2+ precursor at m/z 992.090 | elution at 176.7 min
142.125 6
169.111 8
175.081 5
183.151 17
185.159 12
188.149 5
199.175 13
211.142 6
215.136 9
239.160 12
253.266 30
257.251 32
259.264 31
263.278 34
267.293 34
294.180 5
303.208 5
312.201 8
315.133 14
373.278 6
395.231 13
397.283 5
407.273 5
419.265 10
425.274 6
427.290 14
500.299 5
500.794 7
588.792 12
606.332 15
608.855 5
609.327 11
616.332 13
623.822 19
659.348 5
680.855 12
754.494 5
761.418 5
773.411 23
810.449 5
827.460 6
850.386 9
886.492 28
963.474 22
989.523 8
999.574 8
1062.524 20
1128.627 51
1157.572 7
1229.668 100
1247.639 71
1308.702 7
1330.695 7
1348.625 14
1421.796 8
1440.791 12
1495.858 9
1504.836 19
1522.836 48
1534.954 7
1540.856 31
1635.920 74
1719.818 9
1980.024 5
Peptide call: [+304.2071]-NPEQLLETPLTLLVV (0.99)
Formula: C85[13C]7H156N18[15N]2O27; Calculated mass: 1982.1624 Da; Share of listed intensity explained: 39%; Bonds covered: 7 of 14; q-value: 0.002; Organism: Cricetulus griseus; Precursor neutral mass: 1982.165 Da
Interpreted peaks:
754.494 → y7
419.265 → b1
773.411 → b4
886.492 → b5
999.574 → b6
1128.627 → b7
1229.668 → b8
1540.856 → b11
1308.702 → b9-H2O
1421.796 → b10-H2O
1522.836 → b11-H2O
1635.920 → b12-H2O
425.274 → int(PLTL)
427.290 → int(TLLV)

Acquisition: The origin of the sample is Cricetulus griseus. Experimental condition: run type: fraction series; strain: CHO-K1 GS; material: cells; extract: tryptic peptides, high pH reversed-phase fraction; fraction: fraction 3. Proteins were digested with trypsin. MS instrument: timsTOF Pro.